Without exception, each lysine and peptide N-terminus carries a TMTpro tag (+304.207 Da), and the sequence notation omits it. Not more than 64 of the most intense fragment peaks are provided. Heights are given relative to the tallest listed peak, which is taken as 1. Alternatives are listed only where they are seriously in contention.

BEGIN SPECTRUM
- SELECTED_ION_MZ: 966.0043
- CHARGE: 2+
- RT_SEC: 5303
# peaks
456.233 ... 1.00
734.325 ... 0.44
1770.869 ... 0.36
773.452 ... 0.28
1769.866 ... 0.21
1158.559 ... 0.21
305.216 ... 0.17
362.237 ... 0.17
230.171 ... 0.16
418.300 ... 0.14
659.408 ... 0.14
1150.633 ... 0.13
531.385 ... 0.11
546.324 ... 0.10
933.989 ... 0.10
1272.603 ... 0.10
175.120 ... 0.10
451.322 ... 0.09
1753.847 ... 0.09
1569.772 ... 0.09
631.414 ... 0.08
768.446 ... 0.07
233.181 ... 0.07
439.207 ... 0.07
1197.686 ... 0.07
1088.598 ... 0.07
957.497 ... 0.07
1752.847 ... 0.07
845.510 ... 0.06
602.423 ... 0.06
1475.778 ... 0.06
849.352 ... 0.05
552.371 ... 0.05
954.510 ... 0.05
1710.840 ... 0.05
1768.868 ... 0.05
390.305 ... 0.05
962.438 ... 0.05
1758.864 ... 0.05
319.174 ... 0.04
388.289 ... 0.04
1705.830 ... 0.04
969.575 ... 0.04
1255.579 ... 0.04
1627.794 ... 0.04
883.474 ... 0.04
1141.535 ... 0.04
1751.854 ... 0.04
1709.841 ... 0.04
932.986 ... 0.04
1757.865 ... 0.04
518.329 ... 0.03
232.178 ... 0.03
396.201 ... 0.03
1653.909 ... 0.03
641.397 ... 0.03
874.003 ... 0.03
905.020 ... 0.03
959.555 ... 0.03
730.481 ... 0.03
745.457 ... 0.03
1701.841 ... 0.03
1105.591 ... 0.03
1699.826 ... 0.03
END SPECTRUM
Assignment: GPSLNPVLDYDHGSR [99%]
Chemical formula: C78[13C]7H132N22[15N]2O27; Precursor error: +3.7 ppm; Intensity explained: 56%; Backbone bonds with an ion: 10 of 14
Fragment ions: y4 = 456.233 | y6 = 734.325 | b5 = 773.452 | y10 = 1158.559 | whole tag = 305.216 | b1 = 362.237 | b4 = 659.408 | b3 = 546.324 | y11 = 1272.603 | y1 = 175.120 | y14 = 1569.772 | a4 = 631.414 | y4-NH3 = 439.207 | b9 = 1197.686 | p-NH3++ = 957.497 | b11 = 1475.778 | y7 = 849.352 | y8 = 962.438 | y3 = 319.174 | b7 = 969.575 | y11-NH3 = 1255.579 | y10-NH3 = 1141.535 | a3 = 518.329 | b4-H2O = 641.397 | a5 = 745.457

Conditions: Source organism: Mus musculus. Experimental condition: run type: fraction series; material: hippocampus; fraction: 40. Digestion: trypsin. Fragment spectra were generated by HCD and measured on Orbitrap Exploris 480.